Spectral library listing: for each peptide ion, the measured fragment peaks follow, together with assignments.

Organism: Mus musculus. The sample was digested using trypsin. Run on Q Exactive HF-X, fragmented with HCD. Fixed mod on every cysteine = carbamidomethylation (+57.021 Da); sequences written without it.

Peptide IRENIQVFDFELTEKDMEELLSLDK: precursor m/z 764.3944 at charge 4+
> 101.072 21 immonium Q
> 102.056 11 immonium E
> 104.053 41 immonium M
> 105.234 5
> 110.072 6
> 120.081 79 immonium F
> 129.103 24 y_1-H2O
> 130.087 5 y_1-NH3
> 133.087 9
> 136.076 10
> 137.159 5
> 147.113 12 y_1
> 169.134 8
> 172.114 5
> 175.118 6
> 201.112 17
> 212.103 20
> 215.138 5 LT internal
> 217.138 21
> 235.108 7 FD-CO internal
> 245.134 11
> 262.142 13 y_2
> 263.103 11 FD internal
> 283.141 7
> 289.165 10
> 299.688 23
> 303.913 40
> 303.957 22
> 310.537 5
> 313.686 9 b_5++
> 318.184 9
> 322.197 7
> 349.052 5
> 353.185 6
> 375.225 10 y_3
> 377.715 27 b_6++
> 427.248 13 b_7++
> 462.257 30 y_4
> 513.277 33 b_4
> 569.324 10
> 569.660 16
> 575.341 12 y_5
> 590.847 7
> 598.361 14
> 599.379 6
> 601.279 7
> 601.778 13
> 622.811 6
> 626.361 31 b_5
> 650.815 9
> 660.849 8 y_11++
> 688.425 13 y_6
> 693.156 6
> 707.365 7
> 707.863 10
> 723.424 13
> 754.424 67 b_6
> 775.880 18 y_13++
> 805.452 7
> 817.463 14 y_7
> 832.424 23 y_14++
> 836.512 13
> 853.485 100 b_7
> 882.933 7
> 883.449 8
> 896.946 17 y_15++
> 897.960 7
> 932.451 26
> 970.483 32 y_16++
> 989.002 19
> 1027.994 34 y_17++
> 1028.512 26
> 1029.490 9
> 1060.562 9
> 1101.536 41 y_18++
> 1115.586 16 b_9
> 1151.061 18 y_19++
> 1165.101 12
> 1192.574 13 y_10
> 2324.149 7
Certainty: strong, 90%

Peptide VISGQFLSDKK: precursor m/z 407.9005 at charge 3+
> 101.071 34 immonium Q
> 104.053 7
> 110.072 25
> 117.066 4
> 120.081 25 immonium F
> 128.107 6
> 129.066 8
> 129.102 48 y_1-H2O
> 130.087 12 y_1-NH3
> 136.076 10
> 141.067 4
> 143.118 22
> 145.061 13
> 145.097 12
> 147.113 22 y_1
> 155.118 4
> 157.134 20
> 159.092 6
> 162.087 6
> 169.134 5
> 171.113 9
> 173.093 9
> 173.129 88
> 175.119 22
> 183.113 6
> 185.129 5
> 185.165 59 a_2
> 186.088 5
> 187.145 8
> 196.145 26
> 197.129 33
> 201.124 27
> 209.140 4
> 213.160 13 b_2
> 214.155 25
> 215.138 6
> 217.102 6
> 224.140 15
> 225.122 9
> 227.103 8
> 233.165 5
> 242.150 6
> 255.146 7
> 266.122 5
> 272.172 35
> 273.120 15 SGQ internal
> 275.208 24 y_2
> 278.167 9
> 290.145 4
> 294.115 7
> 303.924 7
> 304.161 7
> 312.157 7
> 313.685 7
> 322.187 8
> 329.191 8
> 373.215 78
> 374.224 8
> 379.236 6
> 389.733 9
> 398.739 100
> 403.230 9
> 411.210 9
> 417.245 9
> 420.222 16
> 424.241 6 y_7-H2O++
> 424.732 8 y_7-NH3++
> 438.748 11
> 449.216 7
> 461.753 8 y_8++
> 467.224 12
> 477.268 23 y_4
> 479.760 7
> 486.305 16
> 488.246 5
> 496.759 5 y_9-NH3++
> 505.270 29 y_9++
> 512.277 10
> 516.317 11
> 526.288 5
> 537.302 4
> 555.330 4
> 561.807 8 y_10++
> 573.337 90
> 590.353 19 y_5
> 599.368 10
> 627.354 6
> 631.343 7
> 633.339 6
> 644.397 24
> 645.374 5
> 651.346 13
> 686.419 6
> 700.431 7
> 702.369 16
> 737.417 24 y_6
> 830.421 7
> 839.423 7
> 922.498 5 y_8
> 1009.530 5 y_9
Certainty: very strong, 99%

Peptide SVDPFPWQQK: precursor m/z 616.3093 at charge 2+
> 101.071 7 immonium Q
> 102.056 11
> 110.072 21
> 120.081 100 immonium F
> 129.103 55 y_1-H2O
> 130.066 4
> 130.087 18 y_1-NH3
> 136.076 13
> 147.113 18 y_1
> 155.082 10
> 157.097 5
> 159.091 10 immonium W
> 159.113 39 a_2
> 173.093 10
> 173.128 7
> 175.107 7
> 175.122 11
> 185.093 14
> 185.165 6
> 186.124 6
> 187.108 20 b_2
> 187.144 6
> 199.181 6
> 201.087 6
> 201.123 11
> 203.103 11
> 207.113 4
> 213.087 7
> 213.159 4
> 214.118 5
> 215.139 4
> 217.098 9
> 217.134 13
> 217.230 8
> 218.150 5
> 226.119 6
> 229.119 6
> 233.166 4
> 235.109 9
> 244.093 6
> 244.131 4
> 245.130 8
> 248.161 4
> 260.197 5
> 263.103 5
> 284.123 17 b_3-H2O
> 285.128 18
> 298.177 12
> 302.133 8 b_3
> 331.235 6
> 332.236 10
> 343.160 7
> 349.209 5
> 370.218 6
> 371.187 9
> 397.208 11
> 398.211 19
> 399.216 26
> 412.199 4 PWQ internal
> 441.254 5
> 442.258 14
> 446.276 5
> 452.239 6
> 465.746 6 y_7++
> 468.245 5
> 469.250 14
> 470.253 39
> 475.242 6
> 476.239 5
> 488.264 14
> 519.300 6
> 545.278 4
> 546.282 7
> 559.363 8
> 576.792 4
> 598.350 20
> 641.319 5
> 649.818 9
> 650.321 11
> 686.364 37 y_5
> 706.862 7
> 716.379 9
> 717.383 11
> 741.375 4
> 750.381 9
> 766.395 5
> 794.405 4
> 812.540 4
> 823.909 6
> 825.448 7
> 833.429 6 y_6
> 845.427 6
> 846.423 8
> 847.442 7
> 907.442 6
> 908.434 8
> 930.484 17 y_7
> 1045.506 7 y_8
> 1088.547 6
> 1089.549 15
Certainty: very strong, 99%

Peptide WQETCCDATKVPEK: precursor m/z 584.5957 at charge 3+
> 101.071 4 immonium Q
> 102.056 8 immonium E
> 104.053 5
> 110.072 17
> 129.102 39 y_1-H2O
> 130.065 7
> 130.086 15 y_1-NH3
> 131.082 10
> 132.081 17
> 133.043 27 immonium C(cam)
> 136.076 11
> 147.113 27 y_1
> 157.134 7
> 159.077 8
> 159.092 81 immonium W
> 170.060 100
> 175.119 18
> 187.088 10
> 187.144 13
> 204.114 18
> 205.098 5
> 209.140 5
> 215.118 4
> 215.140 8
> 216.955 7
> 227.103 13
> 233.094 9
> 237.135 7
> 241.082 5
> 253.097 4
> 256.093 5
> 259.093 6
> 274.102 9
> 276.156 5 y_2
> 279.080 6
> 288.204 5
> 296.107 65
> 298.120 24 b_2-NH3
> 303.941 6
> 306.157 5
> 315.145 15 b_2
> 324.102 22
> 324.168 7
> 355.199 6 y_3-H2O
> 373.208 84 y_3
> 386.732 5 y_7++
> 425.263 6
> 453.145 23
> 472.279 14 y_4
> 491.712 21
> 502.259 4
> 503.240 5
> 512.297 18
> 516.568 5
> 524.259 6 y_9++
> 573.245 14
> 575.252 11
> 575.749 27
> 576.240 14
> 579.257 4
> 600.374 6 y_5
> 604.275 14 y_10++
> 610.298 21
> 624.349 12
> 647.297 5
> 654.801 14 y_11++
> 665.813 4
> 674.818 25
> 691.324 5
> 698.294 11
> 701.423 8 y_6
> 710.317 14 y_12-H2O++
> 714.373 20
> 715.375 33
> 719.323 20 y_12++
> 729.820 6 b_12-H2O++
> 732.375 5
> 740.341 16
> 765.832 5
> 772.465 7 y_7
> 774.346 5 y_13-H2O++
> 774.839 44 y_13-NH3++
> 783.351 7 y_13++
> 786.358 9
> 789.349 4
> 797.852 28
> 824.412 5
> 826.399 5
> 841.366 10
> 843.415 31
> 844.418 59
> 845.406 25
> 846.366 7
> 887.481 7 y_8
> 932.479 4
> 953.467 8
> 1007.498 8
> 1047.512 9 y_9
> 1065.435 5
> 1176.469 8
Certainty: very strong, 99%